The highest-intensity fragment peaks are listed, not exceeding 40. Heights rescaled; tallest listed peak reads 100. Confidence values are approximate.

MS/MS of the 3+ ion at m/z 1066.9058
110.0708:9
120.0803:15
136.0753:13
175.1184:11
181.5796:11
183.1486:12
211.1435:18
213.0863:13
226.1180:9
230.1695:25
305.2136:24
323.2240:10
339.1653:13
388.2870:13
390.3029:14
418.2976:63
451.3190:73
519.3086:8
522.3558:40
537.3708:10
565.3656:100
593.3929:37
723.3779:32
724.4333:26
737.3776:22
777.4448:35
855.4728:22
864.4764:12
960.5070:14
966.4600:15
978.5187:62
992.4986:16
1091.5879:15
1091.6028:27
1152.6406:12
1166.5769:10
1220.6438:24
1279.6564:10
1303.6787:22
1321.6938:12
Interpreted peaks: 120.0803 [F immonium], 183.1486 [internal-PL-CO], 211.1435 [internal-PL], 213.0863 [internal-PD], 305.2136 [intact tag], 390.3029 [a1], 418.2976 [b1], 451.3190 [y1], 522.3558 [y2], 537.3708 [a2], 565.3656 [b2], 593.3929 [y3], 724.4333 [y4], 777.4448 [b4], 855.4728 [y5], 864.4764 [b5], 960.5070 [b6-H2O], 978.5187 [b6], 1091.6028 [b7], 1152.6406 [y8], 1220.6438 [b8], 1303.6787 [b9-H2O], 1321.6938 [b9]
Likeliest peptide: [TMTpro]-LFPDSNLETVLNNDGLSPLMMAAK[TMTpro]
Confidence: very strong
Other candidates: n/a
Modified residues: a TMTpro tag on the N-terminus and a TMTpro tag on K24
Precursor error: -0.2 ppm
Share of listed intensity explained: 74%
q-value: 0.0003
From protein: Transient receptor potential cation channel subfamily V member 4 (Trpv4, Q9EPK8)
Species: Mus musculus
Measured neutral mass: 3197.696 Da

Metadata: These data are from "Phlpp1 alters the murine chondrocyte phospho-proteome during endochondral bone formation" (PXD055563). Sampled organism(s): Mus musculus. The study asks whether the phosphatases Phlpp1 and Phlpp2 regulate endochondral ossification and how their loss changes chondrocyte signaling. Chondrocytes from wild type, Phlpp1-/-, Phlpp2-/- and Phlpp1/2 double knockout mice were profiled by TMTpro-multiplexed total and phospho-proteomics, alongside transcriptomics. Experimental condition: material: chondrocytes; extract: total protein (unenriched); fraction: 02. Proteolysis was carried out with trypsin. Spectra from Orbitrap Fusion Lumos.